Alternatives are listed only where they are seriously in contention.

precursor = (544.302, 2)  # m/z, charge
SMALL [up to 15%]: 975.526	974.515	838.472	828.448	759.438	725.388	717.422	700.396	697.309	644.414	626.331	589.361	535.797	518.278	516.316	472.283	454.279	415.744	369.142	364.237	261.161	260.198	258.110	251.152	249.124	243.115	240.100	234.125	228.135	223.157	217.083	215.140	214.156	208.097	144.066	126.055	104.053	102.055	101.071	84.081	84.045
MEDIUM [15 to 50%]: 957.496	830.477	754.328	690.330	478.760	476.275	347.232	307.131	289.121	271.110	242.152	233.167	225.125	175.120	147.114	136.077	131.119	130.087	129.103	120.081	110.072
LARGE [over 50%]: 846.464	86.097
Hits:
* LQEQLESLK | 0.99
Modified residues: none
Elemental formula: C47H82N12O17
Calculated monoisotopic mass: 1086.5921 Da
Share of listed intensity explained: 50%
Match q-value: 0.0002
Precursor neutral mass: 1086.589 Da
Order not fixed by the main ion series: none
Explained peaks: 84.045 is imm(E-H2O); 84.081 is imm(K-NH3); 86.097 is imm(L/I); 101.071 is imm(Q); 102.055 is imm(E); 129.103 is y1-H2O+; 130.087 is y1-NH3+; 147.114 is y1+; 214.156 is a2+; 217.083 is int ES; 225.125 is b2-NH3+; 240.100 is int QE-H2O; 242.152 is b2+; 258.110 is int QE; 260.198 is y2+; 347.232 is y3+; 476.275 is y4+; 478.760 is y8-H2O++; 535.797 is prec-NH3++; 589.361 is y5+; 700.396 is y6-NH3+; 717.422 is y6+; 828.448 is y7-H2O+; 846.464 is y7+; 957.496 is y8-NH3+; 974.515 is y8+; 975.526 is y8+ isotope

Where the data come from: The sample under study is from Prevotella intermedia ATCC 25611 = DSM 20706. Experimental condition: strain: ATCC 25611. Proteins were digested with trypsin. Instrument of acquisition: Orbitrap Fusion Lumos.